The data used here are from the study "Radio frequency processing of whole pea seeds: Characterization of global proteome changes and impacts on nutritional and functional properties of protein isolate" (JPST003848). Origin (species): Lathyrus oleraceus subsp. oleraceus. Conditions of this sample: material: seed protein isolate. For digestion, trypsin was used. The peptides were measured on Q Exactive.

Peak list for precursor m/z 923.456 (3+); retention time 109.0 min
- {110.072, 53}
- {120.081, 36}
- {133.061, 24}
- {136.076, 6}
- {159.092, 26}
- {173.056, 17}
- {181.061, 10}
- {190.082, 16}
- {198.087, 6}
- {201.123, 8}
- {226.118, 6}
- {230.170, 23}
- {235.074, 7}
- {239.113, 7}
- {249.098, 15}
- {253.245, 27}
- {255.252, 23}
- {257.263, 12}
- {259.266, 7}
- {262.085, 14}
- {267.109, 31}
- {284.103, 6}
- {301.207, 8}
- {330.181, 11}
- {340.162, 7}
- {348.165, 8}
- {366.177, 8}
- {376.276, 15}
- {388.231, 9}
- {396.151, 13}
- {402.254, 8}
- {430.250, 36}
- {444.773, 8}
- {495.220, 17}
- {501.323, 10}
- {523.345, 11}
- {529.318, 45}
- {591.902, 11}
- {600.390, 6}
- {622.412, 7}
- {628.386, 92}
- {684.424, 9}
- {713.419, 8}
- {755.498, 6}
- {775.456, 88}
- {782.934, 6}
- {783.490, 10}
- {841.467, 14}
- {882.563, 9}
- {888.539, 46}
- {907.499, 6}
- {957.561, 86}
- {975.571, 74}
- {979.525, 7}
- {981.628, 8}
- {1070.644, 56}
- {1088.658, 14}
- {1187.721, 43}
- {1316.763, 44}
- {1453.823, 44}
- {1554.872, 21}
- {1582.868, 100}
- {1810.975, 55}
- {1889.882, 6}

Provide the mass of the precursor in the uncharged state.
It is 2767.346 Da, since (m/z − 1.00728) × 3 gives that value.

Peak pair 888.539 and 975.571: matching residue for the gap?
The gap is 87.032, which matches serine (S), residue mass 87.032.

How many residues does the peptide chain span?
A total of 22 residues.

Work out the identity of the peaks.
[(133.061, "y1"), (190.082, "y2"), (301.207, "b1"), (430.250, "b2"), (529.318, "b3"), (628.386, "b4"), (775.456, "b5"), (888.539, "b6"), (975.571, "b7"), (1088.658, "b8"), (1187.721, "b9"), (1316.763, "b10"), (1453.823, "b11"), (1582.868, "b12"), (841.467, "b13++"), (1810.975, "b14"), (979.525, "b15++"), (173.056, "y2-NH3"), (957.561, "b7-H2O"), (1070.644, "b8-H2O"), (782.934, "b12-H2O++"), (402.254, "a2"), (501.323, "a3"), (600.390, "a4"), (1554.872, "a12"), (201.123, "LS internal"), (235.074, "M[+15.9949]S internal"), (239.113, "EH-CO internal"), (249.098, "EH-H2O internal"), (262.085, "NM[+15.9949] internal"), (267.109, "EH internal"), (348.165, "VEH-H2O internal"), (366.177, "VEH internal"), (396.151, "EHE internal"), (495.220, "VEHE internal"), (110.072, "imm(H)"), (120.081, "imm(F)"), (159.092, "imm(W)"), (230.170, "tag ion")]

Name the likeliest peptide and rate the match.
#1 [+229.1629]-AEVVFLSIVEHEVEFWNM[+15.9949]SSGN, 99%

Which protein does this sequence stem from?
aminopyrimidine aminohydrolase (KIW84_040874, A0A9D4X6M2, Pisum sativum), residues 203 to 224.

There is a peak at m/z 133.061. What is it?
Peak m/z 133.061 -> y1: the last residue (N), charge 1+.